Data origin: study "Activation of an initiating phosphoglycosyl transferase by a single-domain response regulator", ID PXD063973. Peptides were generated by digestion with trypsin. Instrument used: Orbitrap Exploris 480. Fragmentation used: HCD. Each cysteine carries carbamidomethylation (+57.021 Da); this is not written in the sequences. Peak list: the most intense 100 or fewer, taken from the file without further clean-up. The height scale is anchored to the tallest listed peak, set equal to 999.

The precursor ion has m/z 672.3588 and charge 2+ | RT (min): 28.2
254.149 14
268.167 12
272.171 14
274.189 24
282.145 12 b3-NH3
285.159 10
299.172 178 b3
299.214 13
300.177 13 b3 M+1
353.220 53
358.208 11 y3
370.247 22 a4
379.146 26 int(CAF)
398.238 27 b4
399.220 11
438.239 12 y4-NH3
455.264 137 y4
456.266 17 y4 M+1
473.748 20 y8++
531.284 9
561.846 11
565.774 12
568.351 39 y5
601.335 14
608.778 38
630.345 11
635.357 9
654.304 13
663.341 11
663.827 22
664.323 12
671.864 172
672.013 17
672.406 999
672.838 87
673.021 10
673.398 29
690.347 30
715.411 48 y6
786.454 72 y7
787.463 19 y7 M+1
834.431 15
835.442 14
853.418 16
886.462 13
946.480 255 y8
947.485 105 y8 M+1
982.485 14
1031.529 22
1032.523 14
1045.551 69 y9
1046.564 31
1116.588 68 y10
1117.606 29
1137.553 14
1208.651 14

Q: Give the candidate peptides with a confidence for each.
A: LNAVCAFLPNPK (99%)

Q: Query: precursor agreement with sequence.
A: The calculated m/z comes out at 672.3606, for an error of -2.7 ppm.